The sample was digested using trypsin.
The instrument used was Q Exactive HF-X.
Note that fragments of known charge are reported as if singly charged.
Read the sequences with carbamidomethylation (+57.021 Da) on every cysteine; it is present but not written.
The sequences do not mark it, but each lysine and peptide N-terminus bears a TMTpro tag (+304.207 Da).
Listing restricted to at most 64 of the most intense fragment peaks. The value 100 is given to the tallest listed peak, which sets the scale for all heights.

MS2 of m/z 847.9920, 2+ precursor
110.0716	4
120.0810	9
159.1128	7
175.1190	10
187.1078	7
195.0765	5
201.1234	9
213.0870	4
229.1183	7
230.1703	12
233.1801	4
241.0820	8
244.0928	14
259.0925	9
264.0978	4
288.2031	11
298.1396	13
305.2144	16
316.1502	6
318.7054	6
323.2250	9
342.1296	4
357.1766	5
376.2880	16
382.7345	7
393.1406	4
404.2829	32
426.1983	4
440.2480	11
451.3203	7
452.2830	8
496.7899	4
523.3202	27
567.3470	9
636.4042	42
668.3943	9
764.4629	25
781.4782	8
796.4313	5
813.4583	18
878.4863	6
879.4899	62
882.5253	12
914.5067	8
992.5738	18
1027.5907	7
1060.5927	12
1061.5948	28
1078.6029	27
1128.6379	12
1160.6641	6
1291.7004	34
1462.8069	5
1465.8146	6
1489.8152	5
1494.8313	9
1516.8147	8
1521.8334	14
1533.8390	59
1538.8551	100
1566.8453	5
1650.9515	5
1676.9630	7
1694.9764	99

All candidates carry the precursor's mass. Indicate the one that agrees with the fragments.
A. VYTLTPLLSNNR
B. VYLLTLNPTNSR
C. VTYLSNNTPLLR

Choice A (VYTLTPLLSNNR). The number of matched b and y ions is 11 for A, 5 for B and 8 for C.

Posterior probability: 99%
Identified fragments: 175.1190 [y1] | 305.2144 [intact tag] | 376.2880 [a1] | 404.2829 [b1] | 567.3470 [b2] | 668.3943 [b3] | 781.4782 [b4] | 796.4313 [y7-NH3] | 813.4583 [y7] | 882.5253 [b5] | 914.5067 [y8] | 1027.5907 [y9] | 1128.6379 [y10] | 1291.7004 [y11] | 1694.9764 [prec]